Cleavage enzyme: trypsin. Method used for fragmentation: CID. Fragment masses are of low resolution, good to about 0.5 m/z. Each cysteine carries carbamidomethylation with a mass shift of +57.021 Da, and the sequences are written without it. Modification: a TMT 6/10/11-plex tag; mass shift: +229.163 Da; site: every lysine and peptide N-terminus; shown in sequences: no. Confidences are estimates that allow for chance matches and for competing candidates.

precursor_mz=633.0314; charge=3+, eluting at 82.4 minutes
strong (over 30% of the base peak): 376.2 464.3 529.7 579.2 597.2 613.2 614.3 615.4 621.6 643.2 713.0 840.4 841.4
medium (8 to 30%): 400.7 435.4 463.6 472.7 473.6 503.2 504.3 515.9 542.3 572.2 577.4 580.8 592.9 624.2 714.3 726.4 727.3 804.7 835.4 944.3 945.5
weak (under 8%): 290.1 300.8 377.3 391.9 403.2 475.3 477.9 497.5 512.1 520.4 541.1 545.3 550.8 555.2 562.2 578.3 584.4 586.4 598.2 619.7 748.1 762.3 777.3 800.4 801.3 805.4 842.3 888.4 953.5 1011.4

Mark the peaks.
y2 +DR: 290.1
y3 +L: 403.2
y5 +PL: 613.2
y6 +L: 726.4
y7 +N: 840.4
y8 +I: 953.5
y11^2+ +SSG: 592.9
b3 +AMA: 503.2
b6 +PLS: 800.4
b6^2+: 400.7
b8 +SG: 944.3
b8^2+: 472.7
b9^2+ +I: 529.7
b10^2+ +N: 586.4
b11^2+ +L: 643.2
b13^2+ +PL: 748.1
b14^2+ +L: 804.7
b8-H2O^2+: 463.6
b10-H2O^2+: 577.4
a3: 475.3
a4: 572.2
b3 iso1: 504.3
y6 iso1: 727.3

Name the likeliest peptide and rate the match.
AMAPLSSGINLPLLDR
How sure: secure, 99%
Also possible: none

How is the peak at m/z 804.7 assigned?
m/z 804.7 = b14^2+; the first 14 residues (AMAPLSSGINLPLL), charge 2+.